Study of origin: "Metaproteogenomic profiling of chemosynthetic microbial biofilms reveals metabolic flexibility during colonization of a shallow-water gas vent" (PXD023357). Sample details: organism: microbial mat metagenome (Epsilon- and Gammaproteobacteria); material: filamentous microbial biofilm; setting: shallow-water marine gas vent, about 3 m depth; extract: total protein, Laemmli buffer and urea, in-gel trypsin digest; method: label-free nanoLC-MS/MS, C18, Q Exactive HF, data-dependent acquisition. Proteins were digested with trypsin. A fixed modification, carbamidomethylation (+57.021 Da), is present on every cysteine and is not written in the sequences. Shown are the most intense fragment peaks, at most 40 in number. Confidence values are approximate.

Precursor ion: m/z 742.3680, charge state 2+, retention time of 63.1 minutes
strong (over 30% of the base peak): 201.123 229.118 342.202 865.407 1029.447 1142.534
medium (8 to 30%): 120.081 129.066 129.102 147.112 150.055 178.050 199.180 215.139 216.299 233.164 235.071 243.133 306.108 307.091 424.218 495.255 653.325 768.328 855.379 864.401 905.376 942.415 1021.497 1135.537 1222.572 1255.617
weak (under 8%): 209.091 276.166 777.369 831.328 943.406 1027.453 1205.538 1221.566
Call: VEIISSSDGTAGGYK [high]
Mods: none
Chemical formula: C63H102N16O25
Theoretical neutral mass: 1482.7202 Da
Mass error: +0.8 ppm
Matched intensity: 57%
Backbone bonds with an ion: 9 of 14
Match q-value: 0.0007
Peak labels:
int AG	129.066
y1-18	129.102
y1	147.112
a2	201.123
int EI-28	215.139
b2	229.118
int EI	243.133
b3	342.202
y4	424.218
y5	495.255
y7	653.325
y9	855.379
y10	942.415
y11	1029.447
y12	1142.534
y13	1255.617